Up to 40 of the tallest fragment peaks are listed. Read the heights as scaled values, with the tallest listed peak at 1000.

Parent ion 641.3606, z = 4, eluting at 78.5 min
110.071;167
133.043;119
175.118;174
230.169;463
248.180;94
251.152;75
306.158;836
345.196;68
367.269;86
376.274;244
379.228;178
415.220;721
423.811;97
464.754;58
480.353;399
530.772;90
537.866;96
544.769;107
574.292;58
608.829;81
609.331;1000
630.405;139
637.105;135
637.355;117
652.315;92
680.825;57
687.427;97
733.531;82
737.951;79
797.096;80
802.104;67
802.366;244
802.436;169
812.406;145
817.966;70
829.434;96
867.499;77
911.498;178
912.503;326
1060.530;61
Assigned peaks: immonium C(cam) at 133.043, intact tag at 230.169, b2²⁺ at 251.152, b1 at 345.196, y2²⁺ at 367.269, y1 at 376.274, b5²⁺ at 415.220, y3²⁺ at 423.811, b6²⁺ at 464.754, y4²⁺ at 480.353, y5²⁺ at 537.866, b7²⁺ at 544.769, y7²⁺ at 630.405, precursor-NH3⁴⁺ at 637.105, precursor-NH3⁴⁺ M+1 at 637.355, b9²⁺ at 652.315, b10²⁺ at 680.825, y8²⁺ at 687.427, y2 at 733.531, y9²⁺ at 737.951, b12²⁺ at 802.366, b5-NH3 at 812.406, y10²⁺ at 817.966, b5 at 829.434, y11²⁺ at 867.499
Interpretation: [+229.1629]-DRVNDVC[+57.0215]TNGQDLIK[+229.1629]K[+229.1629]
Chance of being right: 0.99
Formula: C100[13C]12H191N28[15N]3O34S
Monoisotopic mass: 2561.4204 Da
Precursor mass error: -2.8 ppm
Backbone bonds with an ion: 13 of 15
Organism: Mus musculus
Precursor neutral mass: 2561.413 Da

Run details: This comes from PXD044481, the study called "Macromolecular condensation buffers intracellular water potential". The sample is from Mus musculus. Peptides were generated by digestion with trypsin. Data were collected with HCD fragmentation on Q Exactive.